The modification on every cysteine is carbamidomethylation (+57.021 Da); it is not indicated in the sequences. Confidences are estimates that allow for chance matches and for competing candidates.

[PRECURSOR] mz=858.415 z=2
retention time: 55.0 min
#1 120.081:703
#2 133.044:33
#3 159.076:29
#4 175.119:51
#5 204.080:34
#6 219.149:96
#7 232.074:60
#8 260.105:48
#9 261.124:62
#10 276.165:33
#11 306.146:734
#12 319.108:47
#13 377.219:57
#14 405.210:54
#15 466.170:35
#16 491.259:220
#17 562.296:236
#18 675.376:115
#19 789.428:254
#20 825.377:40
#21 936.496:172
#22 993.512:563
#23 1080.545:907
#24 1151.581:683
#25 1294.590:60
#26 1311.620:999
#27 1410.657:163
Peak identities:
- y1+ +R, 175.12
- y2+ +T, 276.17
- y5+ +GSA, 491.26
- y6+ +A, 562.30
- y7+ +L, 675.38
- y8+ +N, 789.43
- y9+ +F, 936.50
- y10+ +G, 993.51
- y11+ +S, 1080.55
- y12+ +A, 1151.58
- y13+ +C, 1311.62
- y14+ +V, 1410.66
- b2+ +TG, 159.08
- b3+ +F, 306.15
- b4+ +V, 405.21
- y13-NH3+, 1294.59
- a4+, 377.22
- int. CA-CO, 204.08
- int. CA, 232.07
- int. VC, 260.11
- int. CAS, 319.11
- imm F, 120.08
- imm C(cam), 133.04
Peptide call: TGFVCASGFNLAGSATR
Match probability: 0.99
Other contenders: none in contention
Monoisotopic mass: 1714.8097 Da
Matched intensity: 96%
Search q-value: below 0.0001
Source protein: D-alanyl-D-alanine carboxypeptidase (BruAb1_2011, Q57AM1)
Taxon: Brucella abortus

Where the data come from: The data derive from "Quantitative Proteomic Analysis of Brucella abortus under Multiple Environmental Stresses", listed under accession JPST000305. Species sampled: Brucella abortus. Sample conditions: strain: 104-M; material: cells. For digestion, trypsin was used. For these measurements the instrument was Q Exactive.